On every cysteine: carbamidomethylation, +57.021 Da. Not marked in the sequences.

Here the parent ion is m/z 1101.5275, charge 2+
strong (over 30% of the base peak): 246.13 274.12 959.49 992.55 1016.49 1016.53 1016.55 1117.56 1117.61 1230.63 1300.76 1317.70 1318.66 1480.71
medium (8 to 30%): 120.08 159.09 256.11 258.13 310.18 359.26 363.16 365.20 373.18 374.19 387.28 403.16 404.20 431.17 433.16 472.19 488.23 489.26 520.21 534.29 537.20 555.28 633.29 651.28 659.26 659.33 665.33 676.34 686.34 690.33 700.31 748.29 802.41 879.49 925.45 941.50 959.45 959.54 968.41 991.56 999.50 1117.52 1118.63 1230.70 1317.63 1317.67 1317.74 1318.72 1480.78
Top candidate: SWVFDSYSLTGPSVCELVR - 99%
Theoretical neutral mass: 2201.0463 Da | Precursor mass error: -2.7 ppm | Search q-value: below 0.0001 | Source protein: Glutamine amidotransferase-like class 1 domain-containing protein 1 (GATD1, Q8NB37) | Measured neutral mass: 2201.040 Da | Residues whose order the peaks leave open: S1-W2, F4-Y7, P12-V14, C15-R19
Interpreted peaks: immonium F at 120.08; immonium W at 159.09; a2 at 246.13; b2 at 274.12; b3 at 373.18; int(CEL) at 403.16; y12++ at 659.33; y5 at 676.34; y8 at 959.49; y9-NH3 at 999.50; y9 at 1016.53; y10 at 1117.56; y11 at 1230.63; y12 at 1317.67

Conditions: Organism: Homo sapiens. Proteins were subjected to digestion with trypsin. Instrument = TripleTOF 5600.